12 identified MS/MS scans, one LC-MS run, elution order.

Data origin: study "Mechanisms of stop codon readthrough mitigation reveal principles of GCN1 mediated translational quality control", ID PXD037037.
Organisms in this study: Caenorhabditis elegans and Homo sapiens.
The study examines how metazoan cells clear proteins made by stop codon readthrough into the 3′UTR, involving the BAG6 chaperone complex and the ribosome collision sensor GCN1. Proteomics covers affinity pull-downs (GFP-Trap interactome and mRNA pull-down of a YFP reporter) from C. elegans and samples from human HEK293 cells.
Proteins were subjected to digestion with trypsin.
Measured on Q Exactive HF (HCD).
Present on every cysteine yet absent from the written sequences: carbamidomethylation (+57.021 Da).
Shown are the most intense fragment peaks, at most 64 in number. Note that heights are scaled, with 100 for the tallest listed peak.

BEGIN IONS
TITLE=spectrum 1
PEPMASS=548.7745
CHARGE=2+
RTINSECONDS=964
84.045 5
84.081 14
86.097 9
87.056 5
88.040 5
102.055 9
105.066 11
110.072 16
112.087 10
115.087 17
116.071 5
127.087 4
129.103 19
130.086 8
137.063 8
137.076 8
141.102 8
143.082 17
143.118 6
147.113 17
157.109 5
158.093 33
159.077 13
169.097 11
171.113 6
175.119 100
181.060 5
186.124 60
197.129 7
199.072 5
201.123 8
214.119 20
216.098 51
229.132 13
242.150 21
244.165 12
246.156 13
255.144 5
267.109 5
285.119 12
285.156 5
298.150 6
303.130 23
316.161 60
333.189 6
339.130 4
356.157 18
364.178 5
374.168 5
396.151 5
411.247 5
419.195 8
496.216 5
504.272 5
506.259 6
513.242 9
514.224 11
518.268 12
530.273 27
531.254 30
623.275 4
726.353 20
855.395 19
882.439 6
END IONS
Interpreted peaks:
175.12,y1 +R
411.25,y3 +HV
726.35,y6 +GEE
855.40,y7 +E
143.08,b2 +AA
242.15,b3 +V
157.11,y1-H2O
158.09,y1-NH3
419.20,y7-H2O++
115.09,a2
396.15,internal EEH
84.05,imm E-H2O
102.06,imm E
110.07,imm H
112.09,imm R-NH3
Suggested sequence: AAVEGEEHVR (high, 99%)
Formula: C45H73N15O17

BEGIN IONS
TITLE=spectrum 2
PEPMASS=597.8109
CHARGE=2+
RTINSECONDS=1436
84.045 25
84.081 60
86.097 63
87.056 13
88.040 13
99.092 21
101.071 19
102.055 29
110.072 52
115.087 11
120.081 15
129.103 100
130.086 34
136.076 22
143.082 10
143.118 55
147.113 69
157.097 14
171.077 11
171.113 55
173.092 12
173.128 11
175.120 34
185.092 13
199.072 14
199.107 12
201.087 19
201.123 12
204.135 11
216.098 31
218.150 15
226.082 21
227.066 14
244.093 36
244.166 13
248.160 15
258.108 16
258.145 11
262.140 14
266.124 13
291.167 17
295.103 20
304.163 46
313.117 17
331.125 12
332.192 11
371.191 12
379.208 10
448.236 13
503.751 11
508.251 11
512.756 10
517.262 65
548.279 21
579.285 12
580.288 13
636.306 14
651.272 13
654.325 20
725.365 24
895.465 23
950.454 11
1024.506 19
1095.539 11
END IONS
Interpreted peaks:
147.11,y1 +K
204.14,y2 +G
291.17,y3 +S
517.26,y5 +PE
654.33,y6 +H
725.37,y7 +A
895.47,y9 +GL
448.24,y9++
1024.51,y10 +E
512.76,y10++
1095.54,y11 +A
548.28,y11++
171.11,b2 +VA
129.10,y1-H2O
130.09,y1-NH3
636.31,y6-H2O
503.75,y10-H2O++
379.21,b8-H2O++
143.12,a2
173.09,internal AE-CO
201.09,internal AE
258.11,internal AEG
371.19,internal AEGL
84.05,imm E-H2O
84.08,imm K-NH3
86.10,imm L/I
102.06,imm E
110.07,imm H
Suggested sequence: VAEGLAHPESGK (high, 99%)
Formula: C51H83N15O18

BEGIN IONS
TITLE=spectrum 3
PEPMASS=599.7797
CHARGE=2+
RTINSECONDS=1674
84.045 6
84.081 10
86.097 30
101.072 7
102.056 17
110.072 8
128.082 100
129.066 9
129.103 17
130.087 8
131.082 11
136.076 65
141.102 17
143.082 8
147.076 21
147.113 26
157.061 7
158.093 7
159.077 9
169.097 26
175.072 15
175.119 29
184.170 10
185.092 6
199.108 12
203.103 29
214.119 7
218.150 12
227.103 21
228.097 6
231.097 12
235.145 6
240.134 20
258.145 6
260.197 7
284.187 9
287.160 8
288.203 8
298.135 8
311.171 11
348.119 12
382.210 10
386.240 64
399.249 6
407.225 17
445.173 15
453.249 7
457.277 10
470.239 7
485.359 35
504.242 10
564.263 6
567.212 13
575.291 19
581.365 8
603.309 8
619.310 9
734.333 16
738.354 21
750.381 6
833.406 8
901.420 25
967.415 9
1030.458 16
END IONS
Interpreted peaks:
175.12,y1 +R
575.29,y5
738.35,y6 +Y
901.42,y7 +Y
1030.46,y8 +E
564.26,y9++ +P
169.10,b2 +AP
158.09,y1-NH3
141.10,a2
84.05,imm E-H2O
101.07,imm Q
102.06,imm E
136.08,imm Y
Suggested sequence: APEYYGQQSR (high, 99%)
Formula: C52H75N15O18

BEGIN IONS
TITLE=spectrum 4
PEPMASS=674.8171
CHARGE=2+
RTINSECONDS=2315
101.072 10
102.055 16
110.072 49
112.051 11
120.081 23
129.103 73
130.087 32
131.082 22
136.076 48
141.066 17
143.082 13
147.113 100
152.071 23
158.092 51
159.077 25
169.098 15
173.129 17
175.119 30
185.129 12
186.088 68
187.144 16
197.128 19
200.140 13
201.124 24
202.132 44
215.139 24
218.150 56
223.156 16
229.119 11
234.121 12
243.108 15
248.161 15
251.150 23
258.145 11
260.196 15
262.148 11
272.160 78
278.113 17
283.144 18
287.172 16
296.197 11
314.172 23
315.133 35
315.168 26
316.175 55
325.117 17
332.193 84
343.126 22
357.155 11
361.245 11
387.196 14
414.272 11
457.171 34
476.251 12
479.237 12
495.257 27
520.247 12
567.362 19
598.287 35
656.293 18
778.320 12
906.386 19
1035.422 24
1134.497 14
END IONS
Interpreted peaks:
175.12,y1 +R
262.15,y2 +S
778.32,y6
906.39,y7 +Q
1035.42,y8 +E
1134.50,y9 +V
215.14,b2 +LT
158.09,y1-NH3
197.13,b2-H2O
296.20,b3-H2O
187.14,a2
101.07,imm Q
102.06,imm E
Suggested sequence: LTVEQEEEESR (fairly high, 90%)
Formula: C54H89N15O25

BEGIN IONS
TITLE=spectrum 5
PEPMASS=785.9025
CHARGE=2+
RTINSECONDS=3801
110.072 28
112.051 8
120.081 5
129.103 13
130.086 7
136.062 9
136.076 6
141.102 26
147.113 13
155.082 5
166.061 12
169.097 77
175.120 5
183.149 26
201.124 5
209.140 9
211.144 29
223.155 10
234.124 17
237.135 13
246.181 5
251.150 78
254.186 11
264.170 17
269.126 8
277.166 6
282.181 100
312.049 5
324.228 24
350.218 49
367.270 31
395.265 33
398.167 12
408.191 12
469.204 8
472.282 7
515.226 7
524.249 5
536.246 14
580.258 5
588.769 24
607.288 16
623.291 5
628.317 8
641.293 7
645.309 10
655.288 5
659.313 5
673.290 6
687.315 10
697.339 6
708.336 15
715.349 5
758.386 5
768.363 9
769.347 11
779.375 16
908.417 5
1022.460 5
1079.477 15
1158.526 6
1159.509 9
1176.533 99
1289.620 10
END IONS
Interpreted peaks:
147.11,y1 +K
408.19,y3 +CT
536.25,y4 +Q
607.29,y5 +A
708.34,y6 +T
779.38,y7 +A
908.42,y8 +E
1022.46,y9 +N
1079.48,y10 +G
1176.53,y11 +P
588.77,y11++
1289.62,y12 +L
645.31,y12++
169.10,b2 +AP
282.18,b3 +I
395.27,b4 +L
129.10,y1-H2O
130.09,y1-NH3
1158.53,y11-H2O
1159.51,y11-NH3
580.26,y11-NH3++
264.17,b3-H2O
141.10,a2
254.19,a3
367.27,a4
155.08,internal PG
183.15,internal PI-CO
211.14,internal PI
269.13,internal PGN
324.23,internal PIL
398.17,internal PGNE
469.20,internal PGNEA
Suggested sequence: APILPGNEATAQCTK (high, 99%)
Formula: C66H111N19O23S

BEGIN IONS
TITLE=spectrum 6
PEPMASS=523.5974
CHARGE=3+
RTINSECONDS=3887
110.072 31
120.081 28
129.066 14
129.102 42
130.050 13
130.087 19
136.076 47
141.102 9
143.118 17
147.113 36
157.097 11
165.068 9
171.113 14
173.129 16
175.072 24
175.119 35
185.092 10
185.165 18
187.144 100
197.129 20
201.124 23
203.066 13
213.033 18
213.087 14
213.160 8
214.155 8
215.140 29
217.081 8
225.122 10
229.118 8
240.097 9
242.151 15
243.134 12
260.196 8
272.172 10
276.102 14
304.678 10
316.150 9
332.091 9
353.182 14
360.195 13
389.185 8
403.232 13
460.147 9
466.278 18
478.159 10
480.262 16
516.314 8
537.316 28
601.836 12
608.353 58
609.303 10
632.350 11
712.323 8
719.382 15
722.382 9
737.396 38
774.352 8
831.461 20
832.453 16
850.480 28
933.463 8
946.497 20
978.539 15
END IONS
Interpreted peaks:
147.11,y1 +K
466.28,y3 +YR
537.32,y4 +A
608.35,y5 +A
304.68,y5++
737.40,y6 +E
850.48,y7 +L
978.54,y8 +Q
203.07,b2 +DS
478.16,b4 +M(+15.99)Q
129.10,y1-H2O
130.09,y1-NH3
719.38,y6-H2O
360.20,y6-H2O++
601.84,y10-NH3++
332.09,b3-H2O
460.15,b4-H2O
175.07,a2
389.19,internal M(+15.99)QL
136.08,imm Y
Suggested sequence: DSM(+15.99)QLQLEAAYRK (high, 99%)
Formula: C66H109N19O23S

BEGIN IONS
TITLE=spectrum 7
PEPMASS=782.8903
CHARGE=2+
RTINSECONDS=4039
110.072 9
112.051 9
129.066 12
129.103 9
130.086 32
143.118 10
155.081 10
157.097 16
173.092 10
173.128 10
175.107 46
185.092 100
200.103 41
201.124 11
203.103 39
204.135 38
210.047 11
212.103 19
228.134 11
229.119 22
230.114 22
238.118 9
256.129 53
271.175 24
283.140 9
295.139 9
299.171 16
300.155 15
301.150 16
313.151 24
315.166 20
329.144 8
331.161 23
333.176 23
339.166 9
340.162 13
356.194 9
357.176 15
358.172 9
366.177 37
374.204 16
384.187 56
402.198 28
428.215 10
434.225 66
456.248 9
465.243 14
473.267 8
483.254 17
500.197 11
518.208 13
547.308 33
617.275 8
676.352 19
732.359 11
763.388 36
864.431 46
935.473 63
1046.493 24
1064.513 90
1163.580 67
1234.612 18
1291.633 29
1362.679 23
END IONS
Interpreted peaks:
204.14,y2 +GK
333.18,y3 +E
434.23,y4 +T
547.31,y5 +I
676.35,y6 +E
763.39,y7 +S
864.43,y8 +T
935.47,y9 +A
1064.51,y10 +E
1163.58,y11 +V
1234.61,y12 +A
1291.63,y13 +G
1362.68,y14 +A
732.36,y15++ +T
203.10,b2 +TT
331.16,b4 +AG
402.20,b5 +A
129.10,y1-H2O
130.09,y1-NH3
315.17,y3-H2O
1046.49,y10-H2O
185.09,b2-H2O
256.13,b3-H2O
313.15,b4-H2O
384.19,b5-H2O
483.25,b6-H2O
175.11,a2
374.20,a5
129.07,internal AG
155.08,internal TA-H2O
173.09,internal TA
200.10,internal AGA
201.12,internal VE-CO
212.10,internal TAG-H2O
228.13,internal GAV
229.12,internal VE
230.11,internal TAG
299.17,internal AGAV
300.16,internal AVE
301.15,internal TAGA
357.18,internal GAVE
Suggested sequence: TTAGAVEATSEITEGK (high, 99%)
Formula: C64H109N17O28

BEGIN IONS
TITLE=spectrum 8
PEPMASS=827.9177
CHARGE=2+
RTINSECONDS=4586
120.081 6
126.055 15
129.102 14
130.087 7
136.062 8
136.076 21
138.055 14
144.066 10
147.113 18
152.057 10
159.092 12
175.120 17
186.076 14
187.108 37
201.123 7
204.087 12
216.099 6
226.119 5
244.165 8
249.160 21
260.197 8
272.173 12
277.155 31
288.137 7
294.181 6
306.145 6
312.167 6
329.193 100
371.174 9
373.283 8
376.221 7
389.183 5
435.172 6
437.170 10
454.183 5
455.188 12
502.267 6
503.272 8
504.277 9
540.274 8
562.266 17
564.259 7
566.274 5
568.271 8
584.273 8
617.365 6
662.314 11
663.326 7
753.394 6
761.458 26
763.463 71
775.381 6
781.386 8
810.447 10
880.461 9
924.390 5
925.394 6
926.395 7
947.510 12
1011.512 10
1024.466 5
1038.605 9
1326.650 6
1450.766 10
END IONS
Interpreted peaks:
175.12,y1 +R
329.19,y3 +PG
775.38,y7
1011.51,y9 +HV
201.12,b2 +LS
781.39,b7
880.46,b8 +V
1326.65,b12
312.17,y3-NH3
810.45,y8-CH4SO
947.51,y9-CH4SO
562.27,b10-NH3++
753.39,a7
Suggested sequence: LSDTNIHVLM(+15.99)ADPGR (fairly high, 90%)
Formula: C69H115N21O24S

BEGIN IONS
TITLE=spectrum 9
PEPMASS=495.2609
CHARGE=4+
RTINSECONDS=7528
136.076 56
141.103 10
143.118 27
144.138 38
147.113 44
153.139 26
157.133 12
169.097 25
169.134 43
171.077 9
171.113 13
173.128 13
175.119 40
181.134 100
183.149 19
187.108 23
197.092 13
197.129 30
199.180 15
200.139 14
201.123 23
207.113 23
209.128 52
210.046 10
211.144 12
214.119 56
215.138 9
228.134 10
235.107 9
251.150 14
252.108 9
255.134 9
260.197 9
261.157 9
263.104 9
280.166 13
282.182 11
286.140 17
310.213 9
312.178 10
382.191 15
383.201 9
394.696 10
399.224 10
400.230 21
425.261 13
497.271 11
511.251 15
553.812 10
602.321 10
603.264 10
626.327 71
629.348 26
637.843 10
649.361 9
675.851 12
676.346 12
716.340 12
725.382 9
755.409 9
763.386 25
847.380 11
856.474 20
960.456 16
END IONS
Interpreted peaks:
175.12,y1 +R
312.18,y2 +H
425.26,y3 +L
629.35,y5 +GF
856.47,y7 +NI
497.27,y8++ +H
553.81,y9++ +L
675.85,y11++ +ED
725.38,y12++ +V
602.32,y10-H2O++
511.25,b5-H2O
Suggested sequence: QSLEAVEDLHNIGFLHR (fairly high, 90%)
Formula: C87H136N26O27

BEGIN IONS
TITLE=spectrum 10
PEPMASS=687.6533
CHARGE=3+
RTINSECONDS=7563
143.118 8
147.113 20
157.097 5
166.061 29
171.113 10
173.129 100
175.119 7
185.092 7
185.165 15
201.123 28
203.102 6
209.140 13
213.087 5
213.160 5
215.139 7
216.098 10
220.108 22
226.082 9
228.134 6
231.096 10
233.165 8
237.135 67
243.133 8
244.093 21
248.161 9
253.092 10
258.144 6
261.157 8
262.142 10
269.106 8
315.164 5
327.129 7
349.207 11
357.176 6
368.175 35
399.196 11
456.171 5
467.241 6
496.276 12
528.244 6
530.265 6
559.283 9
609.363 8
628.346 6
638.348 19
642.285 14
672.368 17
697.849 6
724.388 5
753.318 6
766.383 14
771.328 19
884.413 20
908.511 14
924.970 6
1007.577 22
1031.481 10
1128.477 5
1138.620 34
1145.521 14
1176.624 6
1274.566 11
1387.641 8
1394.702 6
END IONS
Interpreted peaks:
147.11,y1 +K
262.14,y2 +D
399.20,y3 +H
528.24,y4 +E
642.29,y5 +N
771.33,y6 +E
884.41,y7 +L
1031.48,y8 +F
1145.52,y9 +N
1274.57,y10 +E
1387.64,y11 +L
201.12,b2 +SL
315.16,b3 +N
753.32,y6-H2O
173.13,a2
357.18,internal LNE
Suggested sequence: SLNETELENFLENEHDK (high, 99%)
Formula: C87H133N23O35
Probable co-eluting peptide: VHMVAIDIFTTK/2 at m/z 687.88, with b2 237.14, y2 248.16, y3 349.21, b3 368.18, b4 467.24, y4 496.28, y5 609.36, y6 724.39, y8 908.51, y9 1007.58, y10 1138.62

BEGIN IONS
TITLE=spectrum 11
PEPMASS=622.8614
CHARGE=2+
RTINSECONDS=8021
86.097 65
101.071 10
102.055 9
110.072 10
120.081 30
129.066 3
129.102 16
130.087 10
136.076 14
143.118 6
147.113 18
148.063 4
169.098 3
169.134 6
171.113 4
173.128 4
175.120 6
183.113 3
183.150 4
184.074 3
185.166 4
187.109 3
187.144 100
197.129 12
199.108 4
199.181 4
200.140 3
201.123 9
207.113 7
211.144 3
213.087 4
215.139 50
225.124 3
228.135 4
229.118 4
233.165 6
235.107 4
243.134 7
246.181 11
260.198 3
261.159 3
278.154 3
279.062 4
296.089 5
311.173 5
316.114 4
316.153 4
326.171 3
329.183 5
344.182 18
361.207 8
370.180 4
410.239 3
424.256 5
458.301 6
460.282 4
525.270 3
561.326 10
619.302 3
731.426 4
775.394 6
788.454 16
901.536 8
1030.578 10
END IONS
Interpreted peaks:
147.11,y1 +K
246.18,y2 +V
361.21,y3 +D
460.28,y4 +V
561.33,y5 +T
731.43,y7 +GI
788.45,y8 +G
901.54,y9 +I
1030.58,y10 +E
215.14,b2 +TI
344.18,b3 +E
129.10,y1-H2O
130.09,y1-NH3
197.13,b2-H2O
326.17,b3-H2O
187.14,a2
143.12,internal IG-CO
171.11,internal IG
173.13,internal TV-CO
183.11,internal TV-H2O
201.12,internal TV
225.12,internal IE-H2O
228.14,internal IGG
243.13,internal IE
316.15,internal TVD
329.18,internal GGIT
86.10,imm L/I
102.06,imm E
Suggested sequence: TIEIGGITVDVK (high, 99%)
Formula: C55H97N13O19

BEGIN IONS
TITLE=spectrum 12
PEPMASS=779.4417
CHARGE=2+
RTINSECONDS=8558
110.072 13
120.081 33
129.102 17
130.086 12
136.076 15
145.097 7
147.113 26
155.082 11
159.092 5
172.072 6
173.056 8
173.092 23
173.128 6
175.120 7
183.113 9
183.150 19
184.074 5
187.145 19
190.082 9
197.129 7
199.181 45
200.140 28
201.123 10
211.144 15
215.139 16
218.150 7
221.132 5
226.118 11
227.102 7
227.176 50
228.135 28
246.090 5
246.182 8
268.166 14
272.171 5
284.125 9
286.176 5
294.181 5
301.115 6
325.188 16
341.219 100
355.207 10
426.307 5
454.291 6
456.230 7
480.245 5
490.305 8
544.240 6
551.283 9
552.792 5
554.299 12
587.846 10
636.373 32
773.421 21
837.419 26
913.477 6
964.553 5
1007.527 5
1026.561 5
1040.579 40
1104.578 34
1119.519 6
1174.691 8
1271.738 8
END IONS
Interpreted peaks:
147.11,y1 +K
294.18,y2 +F
554.30,y4 +M(+15.99)L
837.42,y7 +PAD
1007.53,y9 +GL
1104.58,y10 +P
552.79,y10++
227.18,b2 +II
341.22,b3 +N
129.10,y1-H2O
130.09,y1-NH3
490.31,y4-CH4SO
773.42,y7-CH4SO
1040.58,y10-CH4SO
199.18,a2
268.17,internal LPG
284.13,internal PAD
325.19,internal NLP
544.24,internal PADM(+15.99)L
551.28,internal PGLPAD
120.08,imm F
Suggested sequence: IINLPGLPADM(+15.99)LFK (high, 99%)
Formula: C73H120N16O19S